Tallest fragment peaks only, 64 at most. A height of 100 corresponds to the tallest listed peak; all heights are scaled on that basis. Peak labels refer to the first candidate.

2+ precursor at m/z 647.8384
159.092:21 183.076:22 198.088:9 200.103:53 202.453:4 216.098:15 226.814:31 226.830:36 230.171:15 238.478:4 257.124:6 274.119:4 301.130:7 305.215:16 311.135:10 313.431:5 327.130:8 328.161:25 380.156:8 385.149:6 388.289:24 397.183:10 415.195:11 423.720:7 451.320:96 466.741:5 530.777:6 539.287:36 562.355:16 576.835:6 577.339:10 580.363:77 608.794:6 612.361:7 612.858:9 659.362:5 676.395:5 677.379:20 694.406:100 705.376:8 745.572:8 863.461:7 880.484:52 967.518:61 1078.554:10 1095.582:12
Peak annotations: 451.320 is y1+ +K(+304.21), 580.363 is y2+ +E, 694.406 is y3+ +N, 880.484 is y4+ +W, 967.518 is y5+ +S, 1095.582 is y6+ +Q, 200.103 is b2+ +AQ, 328.161 is b3+ +Q, 415.195 is b4+ +S, 562.355 is y2-H2O+, 676.395 is y3-H2O+, 677.379 is y3-NH3+, 863.461 is y4-NH3+, 1078.554 is y6-NH3+, 539.287 is y6-H2O++, 183.076 is b2-NH3+, 311.135 is b3-NH3+, 397.183 is b4-H2O+, 198.088 is int QS-H2O, 216.098 is int QS, 257.124 is int QQ, 274.119 is int SW, 301.130 is int WN, 159.092 is immonium W, 305.215 is intact tag
Best hit: AQQSWNEK(+304.21) (very high)
Modifications: a TMTpro tag on K8
Bond coverage: 6 of 7
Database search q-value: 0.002
Measured neutral mass: 1293.662 Da
Order taken from the database: A1-Q2

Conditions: Digestion enzyme: trypsin. The experiment used Orbitrap Fusion Lumos as its mass spectrometer.